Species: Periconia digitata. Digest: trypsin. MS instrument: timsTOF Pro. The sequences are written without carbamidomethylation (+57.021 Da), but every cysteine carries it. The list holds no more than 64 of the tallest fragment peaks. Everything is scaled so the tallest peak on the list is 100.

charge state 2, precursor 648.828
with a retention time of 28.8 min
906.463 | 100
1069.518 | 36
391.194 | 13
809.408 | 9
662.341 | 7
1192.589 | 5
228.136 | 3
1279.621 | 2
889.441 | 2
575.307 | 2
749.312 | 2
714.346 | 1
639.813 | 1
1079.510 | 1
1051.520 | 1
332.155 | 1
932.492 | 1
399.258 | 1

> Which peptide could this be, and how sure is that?
NLYPFSETVAR [near certain]

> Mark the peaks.
y8 = 906.463 | y9 = 1069.518 | b3 = 391.194 | y7 = 809.408 | y6 = 662.341 | b2 = 228.136 | y8-NH3 = 889.441 | y5 = 575.307 | prec-H2O^2 = 639.813 | b9 = 1051.520 | int. PFS = 332.155

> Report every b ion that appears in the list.
b2, b3 and b9.

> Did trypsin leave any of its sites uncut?
No, none.

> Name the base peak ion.
m/z 906.463: y8, the last 8 residues (PFSETVAR), charge 1+.